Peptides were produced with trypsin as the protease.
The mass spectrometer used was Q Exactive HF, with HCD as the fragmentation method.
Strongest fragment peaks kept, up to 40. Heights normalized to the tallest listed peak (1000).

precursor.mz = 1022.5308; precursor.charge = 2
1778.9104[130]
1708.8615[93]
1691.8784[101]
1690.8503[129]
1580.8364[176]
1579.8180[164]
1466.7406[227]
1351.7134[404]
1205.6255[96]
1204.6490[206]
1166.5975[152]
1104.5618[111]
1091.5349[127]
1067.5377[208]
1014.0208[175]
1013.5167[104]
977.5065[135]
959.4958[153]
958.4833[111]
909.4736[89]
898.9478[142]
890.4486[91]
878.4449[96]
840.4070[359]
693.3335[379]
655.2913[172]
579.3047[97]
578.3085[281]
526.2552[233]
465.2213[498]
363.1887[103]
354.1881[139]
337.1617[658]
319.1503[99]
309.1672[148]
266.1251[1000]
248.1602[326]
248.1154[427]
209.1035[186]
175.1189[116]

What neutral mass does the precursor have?
2043.047 Da, the result of (m/z minus 1.00728) times 2.

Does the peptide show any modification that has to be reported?
The answer is no.

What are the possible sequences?
GAHAQLDGKVNIGKEYDTK
Estimated confidence: very strong

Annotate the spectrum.
mz,ion
209.1035,internal AH
248.1154,b3-H2O+
248.1602,y2+
266.1251,b3+
309.1672,a4+
319.1503,b4-H2O+
337.1617,b4+
363.1887,y3+
465.2213,b5+
526.2552,y4+
578.3085,b6+
655.2913,y5+
693.3335,b7+
840.4070,y7+
878.4449,b9+
890.4486,b17-NH3++
898.9478,b17++
958.4833,y17++
959.4958,b10-H2O+
977.5065,b10+
1013.5167,p-H2O++
1014.0208,p-NH3++
1067.5377,y9+
1166.5975,y10+
1204.6490,b12+
1351.7134,y12+
1466.7406,y13+
1579.8180,y14+
1690.8503,y15-NH3+
1778.9104,y16+

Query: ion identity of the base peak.
The annotation at m/z 266.1251 is b3+, which stands for the first 3 residues (GAH), charge 1+.

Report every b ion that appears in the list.
b3, b4, b5, b6, b7, b9, b10, b12 and b17.